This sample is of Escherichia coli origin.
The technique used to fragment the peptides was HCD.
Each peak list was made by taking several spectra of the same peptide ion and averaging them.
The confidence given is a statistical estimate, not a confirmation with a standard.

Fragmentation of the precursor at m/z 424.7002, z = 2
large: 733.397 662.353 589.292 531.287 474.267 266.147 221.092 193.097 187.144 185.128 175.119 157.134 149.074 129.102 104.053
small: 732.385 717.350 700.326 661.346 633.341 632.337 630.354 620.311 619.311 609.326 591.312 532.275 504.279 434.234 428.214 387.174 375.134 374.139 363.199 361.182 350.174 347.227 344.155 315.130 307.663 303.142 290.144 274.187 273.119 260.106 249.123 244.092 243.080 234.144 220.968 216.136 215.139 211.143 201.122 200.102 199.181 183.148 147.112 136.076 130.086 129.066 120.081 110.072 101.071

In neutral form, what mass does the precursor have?
847.386 Da, calculated as (m/z − 1.00728) × 2.

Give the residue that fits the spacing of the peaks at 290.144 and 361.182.
The step is 71.038; alanine (A) has residue mass 71.037 and matches it.

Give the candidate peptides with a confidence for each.
MQDIADR
Match confidence: high

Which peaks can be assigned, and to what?
175.12 y1; 290.14 y2; 361.18 y3; 474.27 y4; 589.29 y5; 717.35 y6; 260.11 b2; 375.13 b3; 273.12 y2-NH3; 344.16 y3-NH3; 700.33 y6-NH3; 350.17 y6-H2O++; 243.08 b2-NH3; 428.21 internal QDIA; 101.07 imm. Q; 104.05 imm. M

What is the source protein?
Zinc transport protein ZntB (zntB, P64423), residues 227 to 233.

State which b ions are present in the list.
b2 and b3.

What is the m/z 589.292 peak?
mz=589.292; ion=y5; description=the last 5 residues (DIADR), charge 1+

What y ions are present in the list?
y1, y2, y3, y4, y5 and y6.